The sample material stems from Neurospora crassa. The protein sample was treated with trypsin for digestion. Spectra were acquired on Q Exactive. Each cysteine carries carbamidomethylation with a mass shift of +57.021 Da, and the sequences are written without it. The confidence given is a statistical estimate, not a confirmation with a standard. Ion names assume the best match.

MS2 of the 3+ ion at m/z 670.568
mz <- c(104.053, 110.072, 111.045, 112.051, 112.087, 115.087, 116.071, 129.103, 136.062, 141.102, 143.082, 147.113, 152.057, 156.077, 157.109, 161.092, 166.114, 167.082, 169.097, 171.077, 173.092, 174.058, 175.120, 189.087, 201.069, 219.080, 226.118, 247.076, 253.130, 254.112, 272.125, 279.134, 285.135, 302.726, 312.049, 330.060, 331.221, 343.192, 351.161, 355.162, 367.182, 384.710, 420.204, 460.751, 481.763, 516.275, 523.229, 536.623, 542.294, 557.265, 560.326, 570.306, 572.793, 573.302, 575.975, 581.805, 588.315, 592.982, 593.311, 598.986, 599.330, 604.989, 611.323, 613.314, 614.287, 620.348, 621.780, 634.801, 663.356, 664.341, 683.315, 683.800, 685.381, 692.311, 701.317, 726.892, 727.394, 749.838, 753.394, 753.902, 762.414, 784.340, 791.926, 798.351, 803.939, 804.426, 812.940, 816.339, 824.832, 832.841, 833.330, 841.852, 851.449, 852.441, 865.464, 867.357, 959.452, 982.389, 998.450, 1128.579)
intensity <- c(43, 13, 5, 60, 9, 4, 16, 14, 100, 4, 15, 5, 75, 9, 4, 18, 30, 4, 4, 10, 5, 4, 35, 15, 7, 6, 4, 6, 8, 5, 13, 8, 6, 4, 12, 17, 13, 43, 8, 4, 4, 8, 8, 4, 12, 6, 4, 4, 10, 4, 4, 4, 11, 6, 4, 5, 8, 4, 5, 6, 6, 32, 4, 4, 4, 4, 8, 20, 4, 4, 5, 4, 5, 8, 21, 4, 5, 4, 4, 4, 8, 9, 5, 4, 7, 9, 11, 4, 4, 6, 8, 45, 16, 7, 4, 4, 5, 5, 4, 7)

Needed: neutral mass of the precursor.
The m/z less the proton mass (1.00728), all multiplied by 3, is 2008.682 Da.

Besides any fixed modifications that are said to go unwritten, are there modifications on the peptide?
Yes, this peptide has phosphorylation on S3 and phosphorylation on S9.

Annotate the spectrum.
ion	m/z
M immonium	104.053
H immonium	110.072
R-NH3 immonium	112.087
y1-H2O	157.109
y1	175.120
a2	219.080
b2	247.076
y4²⁺	279.134
y6²⁺	351.161
y3	420.204
y4	557.265
y5	614.287
y11-H3PO4²⁺	634.801
y6-H2O	683.315
y11²⁺	683.800
y12-H3PO4²⁺	692.311
y6	701.317
y13-H3PO4²⁺	749.838
y7	816.339
y14-H3PO4²⁺	833.330
y9-H3PO4	998.450

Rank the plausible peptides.
MDS[Phospho]DDNRLS[Phospho]DSGHNMR
ID confidence: 99%

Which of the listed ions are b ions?
b2.

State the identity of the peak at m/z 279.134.
Ion y4²⁺ is the peak at m/z 279.134: the last 4 residues (HNMR), charge 2+.